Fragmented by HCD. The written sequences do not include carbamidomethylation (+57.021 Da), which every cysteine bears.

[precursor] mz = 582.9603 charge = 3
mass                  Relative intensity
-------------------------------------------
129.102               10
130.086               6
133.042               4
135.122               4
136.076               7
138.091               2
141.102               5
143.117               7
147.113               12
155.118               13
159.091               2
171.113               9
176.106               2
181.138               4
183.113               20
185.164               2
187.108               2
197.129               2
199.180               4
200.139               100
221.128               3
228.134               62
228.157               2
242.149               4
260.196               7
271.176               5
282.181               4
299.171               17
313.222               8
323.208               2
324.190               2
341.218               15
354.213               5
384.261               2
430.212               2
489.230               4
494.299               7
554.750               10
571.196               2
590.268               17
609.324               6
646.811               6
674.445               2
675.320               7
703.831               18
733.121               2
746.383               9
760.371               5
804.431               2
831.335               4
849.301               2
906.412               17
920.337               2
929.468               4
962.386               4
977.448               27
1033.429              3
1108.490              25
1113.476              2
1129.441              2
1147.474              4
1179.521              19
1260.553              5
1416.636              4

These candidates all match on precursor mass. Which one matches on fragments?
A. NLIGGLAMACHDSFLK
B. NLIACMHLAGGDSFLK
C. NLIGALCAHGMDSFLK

The answer is A.

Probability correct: 99%
Identified fragments: 200.139 (a2), 228.134 (b2), 977.448 (y8), 1108.490 (y9), 1179.521 (y10), 703.831 (y13(2+)), 590.268 (y10(2+)), 906.412 (y7), 299.171 (GGLA internal), 341.218 (b3), 147.113 (y1), 554.750 (y9(2+)), 129.102 (y1-H2O), 171.113 (IG internal), 746.383 (y6), 313.222 (a3), 143.117 (IG-CO internal), 675.320 (y12(2+)), 494.299 (y4), 260.196 (y2), 130.086 (y1-NH3), 609.324 (y5), 646.811 (y11(2+)), 760.371 (y14(2+)), 489.230 (y8(2+)), 133.042 (immonium C(cam)), 242.149 (GLA internal), 324.190 (b3-NH3), 323.208 (b3-H2O)